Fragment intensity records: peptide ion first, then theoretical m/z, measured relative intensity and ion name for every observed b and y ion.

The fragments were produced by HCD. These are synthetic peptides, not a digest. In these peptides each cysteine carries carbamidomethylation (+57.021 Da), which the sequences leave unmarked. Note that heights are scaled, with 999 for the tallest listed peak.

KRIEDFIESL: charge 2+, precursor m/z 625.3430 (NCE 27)
add_peak(132.102, 289) <y1>
add_peak(219.134, 880) <y2>
add_peak(348.177, 169) <y3>
add_peak(395.216, 97) <b6^2+>
add_peak(451.758, 244) <b7^2+>
add_peak(461.261, 20) <y4>
add_peak(516.280, 585) <b8^2+>
add_peak(527.330, 82) <b4>
add_peak(559.796, 542) <b9^2+>
add_peak(642.357, 241) <b5>
add_peak(789.425, 420) <b6>
add_peak(902.509, 880) <b7>
add_peak(1031.552, 999) <b8>
add_peak(1118.584, 111) <b9>

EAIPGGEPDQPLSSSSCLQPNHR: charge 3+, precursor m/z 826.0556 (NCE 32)
add_peak(175.119, 120) <y1>
add_peak(201.087, 732) <b2>
add_peak(262.140, 87) <y4^2+>
add_peak(312.178, 50) <y2>
add_peak(314.171, 74) <b3>
add_peak(462.727, 19) <y7^2+>
add_peak(506.243, 81) <y8^2+>
add_peak(523.274, 999) <y4>
add_peak(636.791, 21) <y11^2+>
add_peak(651.332, 227) <y5>
add_peak(741.860, 216) <y13^2+>
add_peak(764.416, 117) <y6>
add_peak(805.889, 70) <y14^2+>
add_peak(863.402, 44) <y15^2+>
add_peak(911.929, 495) <y16^2+>
add_peak(924.447, 116) <y7>
add_peak(994.448, 21) <b10>
add_peak(1004.961, 54) <y18^2+>
add_peak(1011.479, 113) <y8>
add_peak(1033.471, 114) <y19^2+>
add_peak(1081.998, 617) <y20^2+>
add_peak(1098.511, 127) <y9>
add_peak(1185.543, 141) <y10>
add_peak(1272.575, 218) <y11>
add_peak(1385.659, 23) <y12>
add_peak(1465.681, 12) <b15>
add_peak(1482.712, 262) <y13>
add_peak(1610.770, 40) <y14>

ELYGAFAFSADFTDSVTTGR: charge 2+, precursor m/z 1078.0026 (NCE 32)
add_peak(175.119, 153) <y1>
add_peak(232.140, 98) <y2>
add_peak(243.134, 141) <b2>
add_peak(333.188, 119) <y3>
add_peak(434.236, 145) <y4>
add_peak(533.304, 105) <y5>
add_peak(620.336, 622) <y6>
add_peak(735.363, 156) <y7>
add_peak(836.411, 205) <y8>
add_peak(983.479, 525) <y9>
add_peak(1098.506, 509) <y10>
add_peak(1169.543, 701) <y11>
add_peak(1256.575, 999) <y12>
add_peak(1403.644, 889) <y13>
add_peak(1474.681, 827) <y14>
add_peak(1621.749, 507) <y15>
add_peak(1749.808, 186) <y17>

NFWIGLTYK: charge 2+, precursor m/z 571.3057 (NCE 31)
add_peak(147.113, 101) <y1>
add_peak(262.119, 414) <b2>
add_peak(310.176, 198) <y2>
add_peak(347.710, 3) <y6^2+>
add_peak(411.224, 289) <y3>
add_peak(440.750, 16) <y7^2+>
add_peak(448.198, 407) <b3>
add_peak(514.284, 9) <y8^2+>
add_peak(524.308, 74) <y4>
add_peak(561.282, 14) <b4>
add_peak(581.329, 823) <y5>
add_peak(618.303, 9) <b5>
add_peak(694.413, 868) <y6>
add_peak(880.493, 999) <y7>
add_peak(1027.561, 27) <y8>

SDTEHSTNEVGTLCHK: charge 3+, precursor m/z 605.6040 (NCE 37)
add_peak(147.113, 83) <y1>
add_peak(203.066, 171) <b2>
add_peak(284.172, 421) <y2>
add_peak(304.114, 29) <b3>
add_peak(329.671, 49) <y5^2+>
add_peak(358.181, 38) <y6^2+>
add_peak(444.202, 324) <y3>
add_peak(501.194, 116) <b9^2+>
add_peak(557.286, 151) <y4>
add_peak(570.215, 199) <b5>
add_peak(657.247, 121) <b6>
add_peak(658.334, 140) <y5>
add_peak(715.356, 999) <y6>
add_peak(758.295, 89) <b7>
add_peak(814.424, 170) <y7>
add_peak(872.338, 312) <b8>
add_peak(943.467, 44) <y8>
add_peak(1001.381, 506) <b9>

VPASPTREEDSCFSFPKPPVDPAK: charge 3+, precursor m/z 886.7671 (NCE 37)
add_peak(147.113, 372) <y1>
add_peak(197.128, 196) <b2>
add_peak(218.150, 266) <y2>
add_peak(268.166, 76) <b3>
add_peak(315.203, 832) <y3>
add_peak(355.198, 64) <b4>
add_peak(355.203, 64) <b7^2+>
add_peak(362.205, 75) <y7^2+>
add_peak(430.230, 71) <y4>
add_peak(452.250, 355) <b5>
add_peak(626.351, 107) <y6>
add_peak(723.404, 999) <y7>
add_peak(851.499, 84) <y8>
add_peak(948.551, 247) <y9>
add_peak(967.484, 52) <b9>
add_peak(1082.511, 207) <b10>
add_peak(1095.620, 56) <y10>
add_peak(1152.552, 42) <y20^2+>
add_peak(1169.543, 56) <b11>
add_peak(1172.549, 66) <b21^2+>
add_peak(1329.574, 45) <b12>
add_peak(1563.674, 41) <b14>
add_peak(1710.743, 66) <b15>

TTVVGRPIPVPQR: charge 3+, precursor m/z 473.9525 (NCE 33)
add_peak(175.119, 91) <y1>
add_peak(200.619, 16) <y3^2+>
add_peak(203.103, 154) <b2>
add_peak(298.679, 18) <y5^2+>
add_peak(302.171, 17) <b3>
add_peak(303.178, 12) <y2>
add_peak(307.685, 8) <b6^2+>
add_peak(400.230, 165) <y3>
add_peak(401.239, 37) <b4>
add_peak(499.299, 17) <y4>
add_peak(510.309, 227) <y9^2+>
add_peak(510.814, 141) <b10^2+>
add_peak(559.843, 661) <y10^2+>
add_peak(596.352, 136) <y5>
add_peak(609.378, 999) <y11^2+>
add_peak(659.901, 138) <y12^2+>
add_peak(806.488, 75) <y7>
add_peak(824.499, 20) <b8>

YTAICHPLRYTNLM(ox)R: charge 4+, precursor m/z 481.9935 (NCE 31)
add_peak(175.119, 98) <y1>
add_peak(265.118, 177) <b2>
add_peak(322.154, 17) <y2>
add_peak(336.155, 8) <b3>
add_peak(393.882, 72) <y9^3+>
add_peak(435.238, 18) <y3>
add_peak(439.568, 110) <y10^3+>
add_peak(485.250, 20) <y7^2+>
add_peak(492.911, 283) <y11^3+>
add_peak(530.606, 297) <y12^3+>
add_peak(535.273, 9) <b13^3+>
add_peak(541.792, 53) <y8^2+>
add_peak(549.281, 37) <y4>
add_peak(554.285, 564) <y13^3+>
add_peak(556.787, 11) <b9^2+>
add_peak(584.285, 16) <b14^3+>
add_peak(587.968, 379) <y14^3+>
add_peak(590.319, 999) <y9^2+>
add_peak(650.329, 57) <y5>
add_peak(658.848, 530) <y10^2+>
add_peak(738.864, 771) <y11^2+>
add_peak(795.406, 287) <y12^2+>
add_peak(813.392, 19) <y6>
add_peak(830.924, 27) <y13^2+>

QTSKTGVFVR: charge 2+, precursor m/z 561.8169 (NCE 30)
add_peak(175.119, 364) <y1>
add_peak(230.114, 157) <b2>
add_peak(274.187, 33) <y2>
add_peak(403.748, 39) <y7^2+>
add_peak(421.256, 205) <y3>
add_peak(447.264, 81) <y8^2+>
add_peak(497.788, 150) <y9^2+>
add_peak(520.324, 25) <y4>
add_peak(577.346, 564) <y5>
add_peak(678.393, 999) <y6>
add_peak(806.488, 186) <y7>
add_peak(893.520, 630) <y8>
add_peak(994.568, 31) <y9>

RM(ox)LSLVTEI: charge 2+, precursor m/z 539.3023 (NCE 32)
add_peak(132.102, 300) <y1>
add_peak(252.634, 38) <b4^2+>
add_peak(261.145, 85) <y2>
add_peak(304.144, 15) <b2>
add_peak(309.176, 15) <b5^2+>
add_peak(358.710, 20) <b6^2+>
add_peak(362.192, 114) <y3>
add_peak(409.234, 141) <b7^2+>
add_peak(417.228, 37) <b3>
add_peak(461.261, 5) <y4>
add_peak(473.755, 13) <b8^2+>
add_peak(504.260, 150) <b4>
add_peak(617.344, 999) <b5>
add_peak(716.412, 899) <b6>
add_peak(817.460, 413) <b7>
add_peak(946.503, 363) <b8>

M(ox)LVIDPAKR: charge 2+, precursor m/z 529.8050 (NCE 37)
add_peak(175.119, 152) <y1>
add_peak(236.156, 16) <y4^2+>
add_peak(261.127, 192) <b2>
add_peak(293.669, 4) <y5^2+>
add_peak(303.214, 9) <y2>
add_peak(350.211, 12) <y6^2+>
add_peak(360.195, 198) <b3>
add_peak(374.251, 8) <y3>
add_peak(399.745, 14) <y7^2+>
add_peak(456.287, 4) <y8^2+>
add_peak(471.304, 999) <y4>
add_peak(586.331, 90) <y5>
add_peak(588.306, 2) <b5>
add_peak(699.415, 189) <y6>
add_peak(798.483, 188) <y7>
add_peak(911.567, 29) <y8>

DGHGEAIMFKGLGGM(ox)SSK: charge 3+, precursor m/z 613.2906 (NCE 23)
add_peak(147.113, 31) <y1>
add_peak(234.145, 37) <y2>
add_peak(310.115, 429) <b3>
add_peak(367.136, 93) <b4>
add_peak(376.684, 47) <y8^2+>
add_peak(440.731, 187) <y9^2+>
add_peak(496.179, 88) <b5>
add_peak(514.266, 152) <y10^2+>
add_peak(525.234, 26) <y5>
add_peak(543.755, 129) <b10^2+>
add_peak(567.216, 134) <b6>
add_peak(572.266, 211) <b11^2+>
add_peak(579.786, 133) <y11^2+>
add_peak(582.255, 416) <y6>
add_peak(628.808, 213) <b12^2+>
add_peak(636.328, 38) <y12^2+>
add_peak(671.846, 189) <y13^2+>
add_peak(680.300, 301) <b7>
add_peak(695.339, 126) <y7>
add_peak(736.368, 138) <y14^2+>
add_peak(752.361, 985) <y8>
add_peak(764.879, 999) <y15^2+>
add_peak(811.340, 511) <b8>
add_peak(846.379, 36) <b17^2+>
add_peak(880.456, 115) <y9>
add_peak(958.409, 497) <b9>
add_peak(1027.524, 44) <y10>